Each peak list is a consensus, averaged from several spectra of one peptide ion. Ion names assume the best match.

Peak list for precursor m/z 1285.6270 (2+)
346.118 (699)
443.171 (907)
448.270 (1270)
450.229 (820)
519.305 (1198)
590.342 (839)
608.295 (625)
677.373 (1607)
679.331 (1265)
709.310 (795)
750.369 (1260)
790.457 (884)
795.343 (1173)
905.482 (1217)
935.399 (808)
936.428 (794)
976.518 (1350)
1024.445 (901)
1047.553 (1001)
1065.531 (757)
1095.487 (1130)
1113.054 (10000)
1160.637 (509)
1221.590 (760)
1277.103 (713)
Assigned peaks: y24++ (1113.054); y7 (677.373); y10 (976.518); y4 (448.270); y9 (905.482); y5 (519.305); b8 (795.343); b12 (1095.487); y11 (1047.553); b4 (443.171); b11 (1024.445); y8 (790.457); y6 (590.342); int PPPAS (450.229); b10-H2O (935.399); parent-NH3++ (1277.103); b3 (346.118); y12 (1160.637)
Best hit: [+42.0106]-SSEPPPASSAAAGEELAADLSAATLSK (99%)
Chemical formula: C108H176N28O44
Calculated mass: 2569.2395 Da
Intensity explained: 81%
Cleavages seen: 14 of 26
Residues whose order the peaks leave open: S1-E3, P5-S8, S9-A11, G13-E15, T24-K27

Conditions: Sample origin: Zea mays. Precursor fragmentation: CID.